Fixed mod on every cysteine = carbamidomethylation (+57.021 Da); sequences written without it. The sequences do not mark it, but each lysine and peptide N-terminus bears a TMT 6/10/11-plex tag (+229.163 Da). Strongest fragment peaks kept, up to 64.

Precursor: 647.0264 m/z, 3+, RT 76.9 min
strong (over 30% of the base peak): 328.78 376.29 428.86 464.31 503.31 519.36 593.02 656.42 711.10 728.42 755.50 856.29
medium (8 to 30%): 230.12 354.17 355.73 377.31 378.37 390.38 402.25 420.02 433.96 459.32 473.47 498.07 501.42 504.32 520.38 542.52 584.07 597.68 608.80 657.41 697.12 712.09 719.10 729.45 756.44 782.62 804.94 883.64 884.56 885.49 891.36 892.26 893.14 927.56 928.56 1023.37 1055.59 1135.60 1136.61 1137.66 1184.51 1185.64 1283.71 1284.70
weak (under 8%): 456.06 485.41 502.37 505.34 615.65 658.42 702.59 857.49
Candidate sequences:
- TATPQQAQEVHE[+14.0157]K: high
Share of listed intensity explained: 73%; Taxon: Mus musculus; Precursor neutral mass: 1938.057 Da
Fragment ions: y1 +K at 376.29 | y2 +E[+14.0157] at 519.36 | y3 +H at 656.42 | y3²⁺ at 328.78 | y4 +V at 755.50 | y4²⁺ at 378.37 | y5 +E at 884.56 | y7²⁺ +AQ at 542.52 | y10²⁺ +PQQ at 719.10 | y12²⁺ +AT at 804.94 | b2 +TA at 402.25 | b3 +T at 503.31 | b5 +PQ at 728.42 | b6²⁺ +Q at 428.86 | b7 +A at 927.56 | b7²⁺ at 464.31 | b8 +Q at 1055.59 | b9 +E at 1184.51 | b9²⁺ at 593.02 | b10 +V at 1283.71 | b11²⁺ +H at 711.10 | b12²⁺ +E[+14.0157] at 782.62 | y2-H2O at 501.42 | b3-H2O at 485.41 | b9-H2O²⁺ at 584.07 | y1 isotope at 377.31 | b3 isotope at 504.32 | y2 isotope at 520.38 | y3 isotope at 657.41 | b5 isotope at 729.45 | y4 isotope at 756.44 | y5 isotope at 885.49 | b7 isotope at 928.56 | b9 isotope at 1185.64 | b10 isotope at 1284.70

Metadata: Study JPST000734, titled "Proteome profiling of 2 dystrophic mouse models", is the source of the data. Sample source (organism): Mus musculus. The sample: strain: C57BL/6 background; material: tibialis anterior muscle; health: mixed: healthy and Duchenne muscular dystrophy models; time: 16 weeks of age; multiplexed genotypes: wild type, mdx, mdx52 (3 mice each). Digestion: trypsin. Fragmentation by CID; spectra measured on Q Exactive. MS2 resolution: low (0.5 m/z tolerance).